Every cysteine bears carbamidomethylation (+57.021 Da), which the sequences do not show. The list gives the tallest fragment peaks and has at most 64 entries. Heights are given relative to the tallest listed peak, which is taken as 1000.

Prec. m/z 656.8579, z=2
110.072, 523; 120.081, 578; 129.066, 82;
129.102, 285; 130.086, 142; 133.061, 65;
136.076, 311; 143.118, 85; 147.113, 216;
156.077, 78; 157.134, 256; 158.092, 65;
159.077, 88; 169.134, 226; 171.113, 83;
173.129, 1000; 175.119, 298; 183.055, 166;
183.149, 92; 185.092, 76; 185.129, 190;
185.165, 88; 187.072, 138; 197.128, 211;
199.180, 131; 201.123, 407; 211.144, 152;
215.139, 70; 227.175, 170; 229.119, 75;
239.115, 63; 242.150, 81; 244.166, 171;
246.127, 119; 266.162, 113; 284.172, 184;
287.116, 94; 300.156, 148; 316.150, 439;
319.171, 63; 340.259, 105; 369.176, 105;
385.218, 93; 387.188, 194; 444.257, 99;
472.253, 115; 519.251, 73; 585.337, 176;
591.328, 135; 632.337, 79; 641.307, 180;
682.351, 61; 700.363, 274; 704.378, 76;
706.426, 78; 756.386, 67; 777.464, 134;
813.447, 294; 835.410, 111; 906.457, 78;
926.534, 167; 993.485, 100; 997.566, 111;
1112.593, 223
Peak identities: y1 (147.113), y2 (284.172), y3 (385.218), y4 (472.253), y5 (585.337), y6 (700.363), y7 (813.447), y8 (926.534), y9 (997.566), y10 (1112.593), b2 (201.123), b3 (316.150), b4 (387.188), y1-H2O (129.102), y1-NH3 (130.086), y2-H2O (266.162), y6-H2O (682.351), b4-H2O (369.176), a2 (173.129), internal AL-CO (157.134), internal DA-CO (159.077), internal AL (185.129), internal DA (187.072), internal LL-CO (199.180), internal LL (227.175), internal LD (229.119), internal TH (239.115), internal LDA (300.156), imm(H) (110.072)
Candidate peptides:
1. SLDALLDLSTHK (0.99)
Mods: none
Calculated monoisotopic mass: 1311.7034 Da
Precursor mass error: -1.7 ppm
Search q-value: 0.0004
Precursor neutral mass: 1311.701 Da

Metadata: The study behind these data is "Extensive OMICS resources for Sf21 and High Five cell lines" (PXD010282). The study covers Spodoptera frugiperda and Trichoplusia ni. Protease: trypsin. The peak lists were processed by MaxQuant, which moves fragments of known charge to their 1+ m/z.